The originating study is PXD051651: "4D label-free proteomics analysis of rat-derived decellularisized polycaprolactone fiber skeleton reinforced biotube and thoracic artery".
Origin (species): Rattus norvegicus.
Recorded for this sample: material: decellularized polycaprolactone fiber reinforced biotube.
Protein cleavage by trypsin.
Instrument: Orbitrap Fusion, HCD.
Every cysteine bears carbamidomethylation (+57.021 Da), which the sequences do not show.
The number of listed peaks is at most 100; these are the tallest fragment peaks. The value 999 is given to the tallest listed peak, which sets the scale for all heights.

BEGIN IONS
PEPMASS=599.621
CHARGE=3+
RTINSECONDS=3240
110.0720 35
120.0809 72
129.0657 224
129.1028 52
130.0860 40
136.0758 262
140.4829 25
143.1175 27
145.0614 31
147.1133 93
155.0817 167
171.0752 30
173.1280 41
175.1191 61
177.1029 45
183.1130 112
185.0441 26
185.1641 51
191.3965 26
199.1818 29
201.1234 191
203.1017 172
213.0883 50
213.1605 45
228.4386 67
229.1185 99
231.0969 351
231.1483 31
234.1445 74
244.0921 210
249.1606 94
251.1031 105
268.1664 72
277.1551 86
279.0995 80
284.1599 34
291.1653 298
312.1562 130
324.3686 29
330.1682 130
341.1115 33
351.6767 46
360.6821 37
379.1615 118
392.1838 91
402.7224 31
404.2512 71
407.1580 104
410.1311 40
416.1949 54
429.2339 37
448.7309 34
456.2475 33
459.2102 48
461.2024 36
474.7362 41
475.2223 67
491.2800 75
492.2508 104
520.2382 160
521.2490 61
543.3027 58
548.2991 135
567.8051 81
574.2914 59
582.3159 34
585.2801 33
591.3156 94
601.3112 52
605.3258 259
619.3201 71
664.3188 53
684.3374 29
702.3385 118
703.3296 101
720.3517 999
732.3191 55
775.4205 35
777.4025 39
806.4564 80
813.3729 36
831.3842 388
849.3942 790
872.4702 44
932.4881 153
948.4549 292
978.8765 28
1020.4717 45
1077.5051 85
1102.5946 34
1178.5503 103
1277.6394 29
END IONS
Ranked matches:
#1 GADYLVTEVEN[+0.9840]GGSLGSK - almost certain
PTMs: deamidation on N11; Chemical formula: C76H121N19O31; Matched intensity: 78%; Cleavages seen: 16 of 17; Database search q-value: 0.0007; Observed mass: 1795.841 Da; Order taken from the database: G1-A2
Annotation: b2 129.0657, y1-18 129.1028, y1-17 130.0860, immonium Y 136.0758, internal GS 145.0614, y1 147.1133, internal VT-28 173.1280, internal VT-18 183.1130, internal LV-28 185.1641, internal VT 201.1234, internal TE-28 203.1017, internal TE-18 213.0883, internal LV 213.1605, internal EV 229.1185, internal TE 231.0969, y2 234.1445, b3 244.0921, internal YL-28 249.1606, internal DY-28 251.1031, internal YL 277.1551, internal DY 279.0995, y3 291.1653, internal VTE-18 312.1562, internal VTE 330.1682, y8-18^2 351.6767, y8^2 360.6821, a4 379.1615, internal DYL 392.1838, y4 404.2512, b4 407.1580, y9-18^2 416.1949, internal VTEV 429.2339, internal TEVE 459.2102, y10^2 474.7362, y5 491.2800, b5 520.2382, y6 548.2991, a6 591.3156, y7 605.3258, b6 619.3201, b7-18 702.3385, y8-17 703.3296, b7 720.3517, y15^2 777.4025, b8-18 831.3842, b8 849.3942, b9 948.4549, b10 1077.5051, y12 1178.5503, y13 1277.6394